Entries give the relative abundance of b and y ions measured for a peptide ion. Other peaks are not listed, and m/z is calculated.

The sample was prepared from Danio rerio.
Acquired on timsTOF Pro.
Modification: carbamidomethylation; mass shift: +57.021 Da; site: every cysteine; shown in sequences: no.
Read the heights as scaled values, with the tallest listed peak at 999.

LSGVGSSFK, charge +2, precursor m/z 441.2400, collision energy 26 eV
201.123	49	b2
294.181	245	y2
381.213	441	y3
468.245	245	y4
525.267	881	y5
624.335	377	y6
681.357	999	y7
735.367	235	b8
768.389	813	y8

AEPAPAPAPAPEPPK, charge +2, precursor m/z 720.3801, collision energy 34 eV
298.140	589	b3
341.218	508	y3
369.177	419	b4
466.230	312	b5
470.261	490	y4
537.267	187	b6
567.314	544	y5
638.351	196	y6
705.357	80	b8
735.404	562	y7
802.409	187	b9
806.441	223	y8
903.493	892	y9
974.531	232	y10
1071.583	999	y11
1099.542	196	b12
1142.620	294	y12
1239.673	330	y13

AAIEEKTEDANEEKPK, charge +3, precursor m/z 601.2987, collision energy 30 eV
244.166	999	y2
256.166	475	b3
372.261	150	y3
385.208	125	b4
408.217	712	y7²⁺
494.235	512	b9²⁺
501.303	262	y4
586.775	475	b11²⁺
630.346	475	y5
644.823	325	y11²⁺
709.344	887	y12²⁺
744.389	475	y6
773.865	575	y13²⁺
815.426	637	y7
830.407	762	y14²⁺
865.926	562	y15²⁺
872.436	112	b8
930.453	125	y8
987.463	225	b9
1058.500	400	b10
1059.495	387	y9
1160.543	225	y10
1301.586	125	b12

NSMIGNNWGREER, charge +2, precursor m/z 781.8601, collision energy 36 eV
304.162	999	y2
333.123	244	b3
433.204	755	y3
446.207	755	b4
646.327	843	y5
731.314	200	b7
832.406	999	y6
917.393	577	b8
946.449	488	y7
1060.492	244	y8
1117.513	222	y9
1259.559	200	b11

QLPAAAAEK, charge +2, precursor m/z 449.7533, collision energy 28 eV
418.230	632	y4
481.277	918	b5
489.267	999	y5
552.314	245	b6
560.304	693	y6
657.357	428	y7